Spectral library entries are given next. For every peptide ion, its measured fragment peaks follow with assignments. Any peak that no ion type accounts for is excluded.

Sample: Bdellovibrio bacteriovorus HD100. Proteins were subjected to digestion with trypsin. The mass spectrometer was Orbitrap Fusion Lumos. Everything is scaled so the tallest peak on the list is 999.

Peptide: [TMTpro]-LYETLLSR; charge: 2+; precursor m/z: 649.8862
245.124	303	y(2)-NH3
262.150	271	y(2)
305.214	233	cleaved tag
358.208	235	y(3)-NH3
375.234	173	y(3)
376.149	131	int. YET-H2O
390.303	297	a(1)
394.160	164	int. YET
418.298	773	b(1)
488.318	224	y(4)
507.244	85	int. YETL
581.362	321	b(2)
589.365	906	y(5)
640.880	423	precursor-H2O^2
682.409	76	a(3)
710.404	730	b(3)
718.410	177	y(6)
793.441	420	b(4)-H2O
811.451	999	b(4)
881.470	768	y(7)
896.542	98	a(5)
906.526	222	b(5)-H2O
924.535	788	b(5)
1037.619	273	b(6)
How sure: 0.99

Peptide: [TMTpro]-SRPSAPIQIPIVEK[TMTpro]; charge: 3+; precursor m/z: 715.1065
211.144	141	int. PI
305.214	86	cleaved tag
310.212	32	int. PIV
339.202	36	int. PIQ
445.287	90	y(5)^2
450.765	65	b(6)^2
451.320	311	y(1)
507.305	104	b(7)^2
571.335	999	b(8)^2
580.362	327	y(2)
613.881	136	y(8)-NH3^2
627.878	400	b(9)^2
676.403	84	b(10)^2
679.430	385	y(3)
732.946	109	b(11)^2
786.445	59	b(5)-NH3
792.515	101	y(4)
803.467	26	b(5)
846.999	29	b(13)^2
889.566	523	y(5)
985.612	67	a(7)
1013.601	90	b(7)
1113.665	66	a(8)
1124.642	24	b(8)-NH3
1141.664	217	b(8)
1226.753	303	a(9)
1254.746	145	b(9)
How sure: 0.99

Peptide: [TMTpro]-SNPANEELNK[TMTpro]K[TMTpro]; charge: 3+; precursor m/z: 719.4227
283.140	70	int. NPA
305.214	408	cleaved tag
392.246	397	b(1)
442.315	96	y(2)^2
451.320	574	y(1)
478.295	102	a(2)
488.279	111	b(2)-H2O
499.335	144	y(3)^2
506.289	999	b(2)
555.879	261	y(4)^2
620.396	114	y(5)^2
674.380	305	b(4)
713.749	358	precursor-NH3^3
788.421	210	b(5)
825.988	307	y(9)^2
826.488	490	y(9)^2 M+1
853.468	113	b(10)^2
853.969	158	b(10)^2 M+1
883.008	113	y(10)^2
883.624	143	y(2)
1046.505	265	b(7)
1110.755	95	y(4)
1159.590	124	b(8)
1239.792	86	y(5)
1273.635	79	b(9)
1274.643	89	b(9) M+1
How sure: 0.99

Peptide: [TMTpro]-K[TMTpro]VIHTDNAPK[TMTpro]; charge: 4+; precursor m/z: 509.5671
110.071	189	imm(H)
217.082	22	int. TD
274.690	310	y(2)^2
305.215	64	cleaved tag
362.914	112	b(4)^3
369.262	100	b(1)^2
396.597	96	b(5)^3
418.797	277	b(2)^2
434.939	474	b(6)^3
451.320	386	y(1)
472.954	416	b(7)^3
475.339	692	b(3)^2
543.868	284	b(4)^2
548.373	999	y(2)
619.413	66	y(3)
651.905	74	b(6)^2
699.919	26	b(7)-H2O^2
700.419	26	b(7)-NH3^2
708.926	88	b(7)^2
733.453	48	y(4)
744.441	41	b(8)^2
831.460	20	y(5)-NH3
836.588	22	b(2)
848.479	46	y(5)
949.522	20	y(6)
949.674	20	b(3)
How sure: 0.99